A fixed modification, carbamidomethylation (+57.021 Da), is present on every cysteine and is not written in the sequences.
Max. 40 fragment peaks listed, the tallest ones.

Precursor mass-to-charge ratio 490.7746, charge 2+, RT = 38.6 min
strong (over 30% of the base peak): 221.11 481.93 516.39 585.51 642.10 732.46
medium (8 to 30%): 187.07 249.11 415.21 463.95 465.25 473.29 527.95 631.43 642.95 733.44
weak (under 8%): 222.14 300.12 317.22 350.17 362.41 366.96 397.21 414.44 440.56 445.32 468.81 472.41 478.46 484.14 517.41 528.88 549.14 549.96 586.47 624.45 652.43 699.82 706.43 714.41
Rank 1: TFTDAGLKK - 99%
Formula: C44H73N11O14 | Theoretical neutral mass: 979.5338 Da | Mass error: +0.8 ppm | Share of listed intensity explained: 58% | Backbone bonds with an ion: 5 of 8 | Neutral mass: 979.535 Da | Cleavage: one end was not made by the enzyme | Order taken from the database: T1-F2, G6-L7
What each peak is:
445.32	y4
516.39	y5
631.43	y6
732.46	y7
249.11	b2
350.17	b3
465.25	b4
706.43	b7
714.41	y7-H2O
221.11	a2
481.93	prec-H2O 2+
517.41	y5 13C
733.44	y7 13C

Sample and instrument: The sample originates from Cutibacterium granulosum DSM 20700. The protease here was trypsin. Instrument: Orbitrap Fusion Lumos; fragmentation: CID. Fragment masses are of low resolution, good to about 0.5 m/z.